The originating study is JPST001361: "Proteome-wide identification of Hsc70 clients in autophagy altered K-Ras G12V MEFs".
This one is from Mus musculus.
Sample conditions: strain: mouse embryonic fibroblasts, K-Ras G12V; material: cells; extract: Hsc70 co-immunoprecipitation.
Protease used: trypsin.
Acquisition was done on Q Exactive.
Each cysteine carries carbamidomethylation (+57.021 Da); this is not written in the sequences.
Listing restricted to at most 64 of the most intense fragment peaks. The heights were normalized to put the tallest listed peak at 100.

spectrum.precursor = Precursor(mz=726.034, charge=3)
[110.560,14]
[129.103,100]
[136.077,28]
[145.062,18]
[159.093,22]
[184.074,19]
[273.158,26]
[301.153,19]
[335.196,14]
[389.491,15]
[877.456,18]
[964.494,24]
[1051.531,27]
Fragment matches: 129.103: y1-H2O, 145.062: b2, 159.093: y3-H2O++, 184.074: b3-H2O, 273.158: a4, 301.153: b4, 335.196: y3, 877.456: y8, 964.494: y9, 1051.531: y10
ID: GSGVEWKGPQVSSSLNLDTSK (0.90)
PTMs: none | Theoretical neutral mass: 2175.0808 Da | Share of listed intensity explained: 84% | Cleavages seen: 6 of 20 | Protein: AHNAK nucleoprotein (Ahnak, E9Q616) | Location: 5365-5385 | Protein's organism: Mus musculus